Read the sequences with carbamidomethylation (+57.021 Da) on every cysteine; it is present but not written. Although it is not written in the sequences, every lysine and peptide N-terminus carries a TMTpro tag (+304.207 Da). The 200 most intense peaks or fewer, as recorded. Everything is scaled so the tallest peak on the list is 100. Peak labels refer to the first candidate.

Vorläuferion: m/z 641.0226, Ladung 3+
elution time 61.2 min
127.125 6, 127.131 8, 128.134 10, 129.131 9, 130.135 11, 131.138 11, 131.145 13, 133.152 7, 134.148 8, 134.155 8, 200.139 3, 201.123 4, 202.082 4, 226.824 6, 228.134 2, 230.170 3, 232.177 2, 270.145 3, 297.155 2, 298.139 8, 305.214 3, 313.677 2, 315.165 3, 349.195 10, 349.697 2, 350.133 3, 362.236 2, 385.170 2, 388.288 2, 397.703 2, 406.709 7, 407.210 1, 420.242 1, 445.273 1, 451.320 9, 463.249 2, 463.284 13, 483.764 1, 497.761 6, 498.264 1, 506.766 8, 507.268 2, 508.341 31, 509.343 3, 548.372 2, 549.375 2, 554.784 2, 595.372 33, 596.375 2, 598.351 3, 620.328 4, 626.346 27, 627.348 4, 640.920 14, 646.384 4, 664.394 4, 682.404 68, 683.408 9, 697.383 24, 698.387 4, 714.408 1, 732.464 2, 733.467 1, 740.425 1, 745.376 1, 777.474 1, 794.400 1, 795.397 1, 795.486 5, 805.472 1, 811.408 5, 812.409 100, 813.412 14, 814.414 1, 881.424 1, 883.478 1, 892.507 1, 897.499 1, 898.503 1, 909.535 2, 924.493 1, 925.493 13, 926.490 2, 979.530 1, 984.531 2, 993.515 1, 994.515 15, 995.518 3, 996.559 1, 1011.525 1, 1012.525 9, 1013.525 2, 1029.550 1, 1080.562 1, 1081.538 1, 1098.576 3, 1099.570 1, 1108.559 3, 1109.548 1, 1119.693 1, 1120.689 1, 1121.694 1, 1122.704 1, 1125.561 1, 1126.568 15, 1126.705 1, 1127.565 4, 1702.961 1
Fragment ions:
127.125: reporter
127.131: reporter
128.134: reporter
129.131: reporter
130.135: reporter
131.138: reporter
131.145: reporter
133.152: reporter
134.148: reporter
134.155: reporter
200.139: internal NI-CO
201.123: internal LS
202.082: internal SN
228.134: internal NI
297.155: internal LSN-H2O
305.214: intact tag
315.165: internal LSN
350.133: internal YAD
362.236: b1
445.273: b2-H2O
451.320: y1
463.284: b2
508.341: y2
509.343: y2 iso1
595.372: y3
596.375: y3 iso1
598.351: a3
626.346: b3
627.348: b3 iso1
664.394: y4-H2O
682.404: y4
683.408: y4 iso1
697.383: b4
698.387: b4 iso1
777.474: y5-H2O
794.400: b5-H2O
795.397: b5-H2O iso1
795.486: y5
812.409: b5
813.412: b5 iso1
814.414: b5 iso2
892.507: y6-NH3
897.499: a6
898.503: a6 iso1
909.535: y6
925.493: b6
926.490: b6 iso1
979.530: y7-NH3
984.531: a7
994.515: b7-H2O
995.518: b7-H2O iso1
996.559: y7
1012.525: b7
1013.525: b7 iso1
1098.576: a8
1099.570: a8 iso1
1108.559: b8-H2O
1109.548: b8-NH3
1126.568: b8
1127.565: b8 iso1
Proposed peptide: GTYADLSNISSGK 99%
Modified residues: only the fixed ones
Precursor mass error: +0.5 ppm
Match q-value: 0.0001
Protein: Probable cytosol aminopeptidase (pepA, Q6MH10)
Protein positions: 427-439

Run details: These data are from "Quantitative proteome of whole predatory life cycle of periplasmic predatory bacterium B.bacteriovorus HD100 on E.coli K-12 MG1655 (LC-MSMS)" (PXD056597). The sample is from Bdellovibrio bacteriovorus HD100. The sample: strain: HD100 and K-12 MG1655; material: cell pellet; genotype: wild type; medium: Ca/HEPES buffer. Digestion of the proteins employed trypsin. Data were collected on Orbitrap Fusion Lumos.